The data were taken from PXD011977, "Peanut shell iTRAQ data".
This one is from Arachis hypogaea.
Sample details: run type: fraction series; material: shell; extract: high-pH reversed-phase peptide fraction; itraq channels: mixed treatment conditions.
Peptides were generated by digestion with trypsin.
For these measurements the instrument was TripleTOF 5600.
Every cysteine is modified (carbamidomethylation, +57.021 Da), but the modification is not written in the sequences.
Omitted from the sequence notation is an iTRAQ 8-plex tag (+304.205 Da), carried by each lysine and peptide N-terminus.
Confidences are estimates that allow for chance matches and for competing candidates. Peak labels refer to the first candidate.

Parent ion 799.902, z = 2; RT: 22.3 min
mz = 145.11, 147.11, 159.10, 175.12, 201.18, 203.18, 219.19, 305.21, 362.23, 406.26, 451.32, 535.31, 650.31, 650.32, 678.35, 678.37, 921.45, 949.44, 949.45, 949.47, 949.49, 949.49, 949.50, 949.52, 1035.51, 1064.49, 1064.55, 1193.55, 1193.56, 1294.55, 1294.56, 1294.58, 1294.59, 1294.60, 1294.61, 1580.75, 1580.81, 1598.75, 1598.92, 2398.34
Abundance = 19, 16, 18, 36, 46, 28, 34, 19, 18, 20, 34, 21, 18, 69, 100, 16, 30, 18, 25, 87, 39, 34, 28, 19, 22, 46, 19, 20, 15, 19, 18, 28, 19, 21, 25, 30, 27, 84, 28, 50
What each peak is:
m/z 175.12: y1
m/z 305.21: intact tag
m/z 406.26: b1
m/z 535.31: b2
m/z 650.32: b3
m/z 678.35: y5
m/z 921.45: b6
m/z 949.47: y8
m/z 1035.51: b7
m/z 1064.49: y9
m/z 1193.55: y10
Peptide candidates: {"TEDGVDNLFER": "99%"}
Calculated mass: 1597.7891 Da | Share of listed intensity explained: 37% | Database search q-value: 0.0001